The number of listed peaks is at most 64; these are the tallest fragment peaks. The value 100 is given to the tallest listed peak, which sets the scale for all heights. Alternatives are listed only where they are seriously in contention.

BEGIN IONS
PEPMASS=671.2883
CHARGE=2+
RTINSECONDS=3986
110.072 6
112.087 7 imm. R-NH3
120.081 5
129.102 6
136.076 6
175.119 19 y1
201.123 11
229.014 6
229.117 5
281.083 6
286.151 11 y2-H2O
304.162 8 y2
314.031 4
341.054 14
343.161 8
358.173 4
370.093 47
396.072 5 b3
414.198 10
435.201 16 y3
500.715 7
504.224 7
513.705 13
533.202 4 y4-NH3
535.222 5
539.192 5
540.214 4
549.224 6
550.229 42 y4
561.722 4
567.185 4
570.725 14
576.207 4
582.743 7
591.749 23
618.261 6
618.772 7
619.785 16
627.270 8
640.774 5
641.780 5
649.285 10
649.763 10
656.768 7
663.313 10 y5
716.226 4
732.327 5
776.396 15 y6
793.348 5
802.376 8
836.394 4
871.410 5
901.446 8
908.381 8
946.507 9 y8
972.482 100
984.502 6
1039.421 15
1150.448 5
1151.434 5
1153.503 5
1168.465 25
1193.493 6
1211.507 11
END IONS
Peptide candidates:
- DINAVLIDMER + an iron(III) ion in place of three protons (+52.911 Da) (site open) (prob. 0.90)
Species: Homo sapiens

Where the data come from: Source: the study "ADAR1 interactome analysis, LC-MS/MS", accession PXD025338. The sample comes from Homo sapiens. enzyme=trypsin. MS2 spectra: HCD, acquired on Q Exactive.